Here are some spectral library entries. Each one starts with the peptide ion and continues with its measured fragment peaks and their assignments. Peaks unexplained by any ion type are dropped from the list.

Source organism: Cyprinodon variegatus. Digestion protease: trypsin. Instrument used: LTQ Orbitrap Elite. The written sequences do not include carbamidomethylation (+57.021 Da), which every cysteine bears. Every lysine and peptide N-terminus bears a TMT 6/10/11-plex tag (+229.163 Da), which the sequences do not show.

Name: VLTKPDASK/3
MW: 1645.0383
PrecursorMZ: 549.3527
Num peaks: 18
230.1701 999 tag ion
301.2440 226 a1
329.2384 236 b1
376.2760 105 y1
414.3279 25 a2
442.3220 154 b2
450.8179 46 b4++
463.3078 141 y2
534.3445 282 y3
543.3697 103 b3
552.3417 25 y6++
649.3712 43 y4
746.4191 395 y5
1086.6534 61 y6-NH3
1112.7068 260 b6
1204.7264 80 y7
1317.8107 177 y8
1646.0504 456 parent
P(correct): 0.99

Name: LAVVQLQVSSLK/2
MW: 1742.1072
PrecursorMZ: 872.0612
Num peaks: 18
230.1701 999 tag ion
315.2589 238 a1
343.2549 481 b1
376.2762 272 y1
386.2963 74 a2
414.2914 928 b2
485.3637 108 a3
489.3589 109 y2
513.3601 634 b3
576.3915 90 y3
584.4321 84 a4
612.4276 372 b4
663.4222 188 y4
712.4901 123 a5
740.4883 284 b5
762.4901 120 y5
853.5705 124 b6
981.6301 89 b7
P(correct): 0.99

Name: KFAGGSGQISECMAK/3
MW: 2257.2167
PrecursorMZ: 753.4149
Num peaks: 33
101.0708 41 imm Q
133.0433 71 imm C(cam)
186.0873 20 int. GQ
230.1706 421 tag ion
290.0814 20 int. EC
376.2761 254 y1
377.1131 49 int. SEC
447.3135 342 y2
559.4357 58 a1
578.3528 204 y3
587.4279 152 b1
706.5012 86 a2
734.4968 92 b2
738.3843 205 y4
777.5386 79 a3
805.5334 116 b3
849.4153 27 y5-H2O
862.5528 73 b4
867.4281 103 y5
891.5798 40 a5
919.5762 157 b5
936.4454 22 y6-H2O
954.4596 309 y6
1035.6327 93 a7
1063.6304 499 b7
1067.5446 35 y7
1163.6917 999 a8
1191.6880 951 b8
1304.7744 130 b9
1373.7974 113 b10-H2O
1391.8057 115 b10
1502.8270 21 b11-H2O
1520.8455 38 b11
P(correct): 0.99